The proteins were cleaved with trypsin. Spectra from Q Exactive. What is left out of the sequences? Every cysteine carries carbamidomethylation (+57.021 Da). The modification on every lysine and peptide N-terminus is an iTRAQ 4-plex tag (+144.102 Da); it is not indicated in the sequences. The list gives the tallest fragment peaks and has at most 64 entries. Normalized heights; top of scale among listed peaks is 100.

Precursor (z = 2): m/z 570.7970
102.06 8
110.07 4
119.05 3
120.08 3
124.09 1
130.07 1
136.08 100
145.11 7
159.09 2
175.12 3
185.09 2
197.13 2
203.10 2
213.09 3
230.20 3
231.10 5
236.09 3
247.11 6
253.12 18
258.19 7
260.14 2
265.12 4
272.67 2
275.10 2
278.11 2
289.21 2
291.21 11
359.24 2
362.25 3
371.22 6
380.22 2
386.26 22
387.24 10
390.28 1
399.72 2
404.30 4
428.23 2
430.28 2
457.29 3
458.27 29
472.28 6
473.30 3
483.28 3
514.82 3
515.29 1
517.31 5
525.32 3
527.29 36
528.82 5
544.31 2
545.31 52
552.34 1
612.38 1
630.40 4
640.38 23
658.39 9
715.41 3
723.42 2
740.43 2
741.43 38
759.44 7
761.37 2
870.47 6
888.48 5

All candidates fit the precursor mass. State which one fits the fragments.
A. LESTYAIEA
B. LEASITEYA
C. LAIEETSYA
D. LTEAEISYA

The peptide is LEASITEYA (B). Matched b and y fragment ions: 2 for A, 8 for B, 3 for C and 4 for D.

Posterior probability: 99%
Ions assigned:
mz,ion
102.06,imm(E)
136.08,imm(Y)
145.11,whole tag
203.10,int(TE-28)
213.09,int(TE-18)
230.20,a1
231.10,int(TE)
253.12,y2
258.19,b1
359.24,a2
387.24,b2
430.28,a3
458.27,b3
517.31,a4
527.29,b4-18
545.31,b4
630.40,a5
640.38,b5-18
658.39,b5
741.43,b6-18
759.44,b6
870.47,b7-18
888.48,b7